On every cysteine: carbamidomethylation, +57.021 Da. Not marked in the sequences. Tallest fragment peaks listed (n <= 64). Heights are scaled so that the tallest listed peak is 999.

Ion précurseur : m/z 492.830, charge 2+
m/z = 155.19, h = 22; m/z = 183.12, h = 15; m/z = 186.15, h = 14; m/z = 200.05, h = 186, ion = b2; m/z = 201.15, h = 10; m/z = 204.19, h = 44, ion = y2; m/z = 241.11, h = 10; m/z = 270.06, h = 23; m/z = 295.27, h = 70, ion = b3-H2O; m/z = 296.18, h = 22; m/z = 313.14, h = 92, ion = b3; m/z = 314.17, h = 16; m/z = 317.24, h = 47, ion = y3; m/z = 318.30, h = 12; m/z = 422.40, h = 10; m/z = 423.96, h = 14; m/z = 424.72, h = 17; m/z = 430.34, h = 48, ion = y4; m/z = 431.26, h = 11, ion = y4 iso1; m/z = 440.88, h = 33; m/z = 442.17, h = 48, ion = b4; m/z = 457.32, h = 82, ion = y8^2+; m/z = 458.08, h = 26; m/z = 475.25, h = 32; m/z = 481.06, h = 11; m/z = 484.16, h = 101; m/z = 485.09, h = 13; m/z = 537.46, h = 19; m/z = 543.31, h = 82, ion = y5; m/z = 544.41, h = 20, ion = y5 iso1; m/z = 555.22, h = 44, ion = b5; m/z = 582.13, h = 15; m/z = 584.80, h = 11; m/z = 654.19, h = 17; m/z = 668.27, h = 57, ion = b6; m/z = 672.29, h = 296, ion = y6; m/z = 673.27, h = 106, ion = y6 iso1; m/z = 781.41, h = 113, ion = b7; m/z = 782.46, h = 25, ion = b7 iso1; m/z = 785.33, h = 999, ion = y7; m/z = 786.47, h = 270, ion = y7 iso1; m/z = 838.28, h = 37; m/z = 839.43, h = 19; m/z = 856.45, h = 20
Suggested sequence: AKIEILLGK (prob. 99%)
Modifications: none
Molecular formula: C46H85N11O12
Calculated monoisotopic mass: 983.6379 Da
Backbone bonds with an ion: 7 of 8
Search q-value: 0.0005
Neutral mass: 983.645 Da

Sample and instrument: The material is from Oryza sativa. The sample: material: undifferentiated cultured cells; extract: tryptic digest; fraction: IEF fraction 5. Digestion of the proteins employed trypsin. Spectra from LTQ Orbitrap. Expect fragment mass errors of up to 0.5 m/z.